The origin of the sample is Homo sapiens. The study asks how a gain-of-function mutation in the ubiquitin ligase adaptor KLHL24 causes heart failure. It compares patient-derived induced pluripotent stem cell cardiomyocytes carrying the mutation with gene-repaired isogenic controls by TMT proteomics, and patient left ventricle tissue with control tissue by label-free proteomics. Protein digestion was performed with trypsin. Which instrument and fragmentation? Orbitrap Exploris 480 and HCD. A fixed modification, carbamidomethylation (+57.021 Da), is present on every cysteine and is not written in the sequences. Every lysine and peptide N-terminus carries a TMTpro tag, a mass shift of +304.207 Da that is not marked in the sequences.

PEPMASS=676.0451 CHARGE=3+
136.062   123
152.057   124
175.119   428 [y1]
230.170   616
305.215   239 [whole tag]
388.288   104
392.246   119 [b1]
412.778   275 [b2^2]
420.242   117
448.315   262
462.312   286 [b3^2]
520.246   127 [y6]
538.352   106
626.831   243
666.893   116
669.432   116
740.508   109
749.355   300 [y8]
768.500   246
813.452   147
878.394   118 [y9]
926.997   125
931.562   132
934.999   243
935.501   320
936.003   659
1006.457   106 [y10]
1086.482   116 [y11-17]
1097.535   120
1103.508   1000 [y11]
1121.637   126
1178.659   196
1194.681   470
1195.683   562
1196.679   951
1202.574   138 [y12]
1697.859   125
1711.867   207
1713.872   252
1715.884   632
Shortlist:
1. SKVPQETQSGGGSR, very strong
Molecular formula: C72[13C]14H146N22[15N]4O29
Monoisotopic mass: 2025.1100 Da
Order taken from the database: T7-Q8, S9-S13